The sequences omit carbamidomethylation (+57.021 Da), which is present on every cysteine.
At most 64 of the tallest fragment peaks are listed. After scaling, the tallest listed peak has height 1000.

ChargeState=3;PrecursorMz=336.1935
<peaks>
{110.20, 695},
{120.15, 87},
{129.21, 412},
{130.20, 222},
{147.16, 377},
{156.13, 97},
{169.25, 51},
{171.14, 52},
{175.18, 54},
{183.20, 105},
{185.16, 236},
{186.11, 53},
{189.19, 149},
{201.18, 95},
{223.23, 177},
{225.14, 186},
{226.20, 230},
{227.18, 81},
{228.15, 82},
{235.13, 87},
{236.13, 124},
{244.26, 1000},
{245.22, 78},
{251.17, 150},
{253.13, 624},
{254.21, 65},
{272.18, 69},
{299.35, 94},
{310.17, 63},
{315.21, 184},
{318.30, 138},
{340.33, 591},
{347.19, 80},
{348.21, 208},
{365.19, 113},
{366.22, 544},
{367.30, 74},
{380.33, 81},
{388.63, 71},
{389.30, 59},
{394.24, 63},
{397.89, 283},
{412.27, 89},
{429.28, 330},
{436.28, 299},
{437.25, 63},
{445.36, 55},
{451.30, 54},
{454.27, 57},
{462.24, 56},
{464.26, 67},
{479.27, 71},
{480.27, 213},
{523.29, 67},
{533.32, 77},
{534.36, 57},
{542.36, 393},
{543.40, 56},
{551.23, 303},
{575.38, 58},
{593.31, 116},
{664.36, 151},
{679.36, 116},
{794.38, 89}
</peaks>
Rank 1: VLDHINAPK (0.99)
Modifications: none | Molecular formula: C45H75N13O13 | Calculated monoisotopic mass: 1005.5607 Da | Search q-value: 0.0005 | Observed mass: 1005.559 Da | Residues whose order the peaks leave open: none
Labelled peaks: 147.16 y(1) | 244.26 y(2) | 315.21 y(3) | 429.28 y(4) | 542.36 y(5) | 679.36 y(6) | 340.33 y(6)++ | 794.38 y(7) | 397.89 y(7)++ | 454.27 y(8)++ | 347.19 b(6)++ | 129.21 y(1)-H2O | 226.20 y(2)-H2O | 412.27 y(4)-NH3 | 445.36 y(8)-H2O++ | 310.17 b(3)-H2O | 185.16 a(2) | 110.20 imm(H) | 543.40 y(5) isotope

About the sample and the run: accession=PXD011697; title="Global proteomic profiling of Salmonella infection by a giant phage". Organism: Salmonella phage SPN3US. Sample details: material: cells; medium: M9CA medium with glucose. Digestion: trypsin. Instrument: Orbitrap Fusion Lumos. Fragments were measured at unit resolution, so match them within 0.5 m/z.